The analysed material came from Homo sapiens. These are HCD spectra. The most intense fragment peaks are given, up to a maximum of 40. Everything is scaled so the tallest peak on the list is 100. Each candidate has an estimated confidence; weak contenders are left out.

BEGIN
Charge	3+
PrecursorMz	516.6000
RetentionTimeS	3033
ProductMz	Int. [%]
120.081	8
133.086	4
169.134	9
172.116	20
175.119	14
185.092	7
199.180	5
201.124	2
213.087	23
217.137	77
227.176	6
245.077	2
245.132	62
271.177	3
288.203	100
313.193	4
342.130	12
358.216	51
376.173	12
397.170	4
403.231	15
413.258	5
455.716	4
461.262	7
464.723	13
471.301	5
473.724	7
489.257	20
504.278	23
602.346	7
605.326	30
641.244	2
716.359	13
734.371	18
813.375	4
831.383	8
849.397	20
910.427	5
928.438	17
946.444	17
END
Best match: MIIMLPDETTDLR
Certainty: secure, 99%
Share of listed intensity explained: 87% | Bond coverage: 11 of 12 | From protein: Serpin B6 (SERPINB6, P35237) | Precursor neutral mass: 1546.778 Da | Order not shown by the fragments: M1-I2
Peak identities:
y2 288.20
a2 217.14
b2 245.13
b3 358.22
y5 605.33
y4 504.28
int. PD 213.09
b4 489.26
y7 849.40
y6 734.37
y8 946.44
y8-H2O 928.44
y3 403.23
y1 175.12
y6-H2O 716.36
y8-H2O^2+ 464.72
int. PDE 342.13
y7-H2O 831.38
y8^2+ 473.72
int. PD-CO 185.09
a4 461.26
b5 602.35
int. II 227.18
int. II-CO 199.18
int. IIML 471.30
y2-NH3 271.18
int. DE 245.08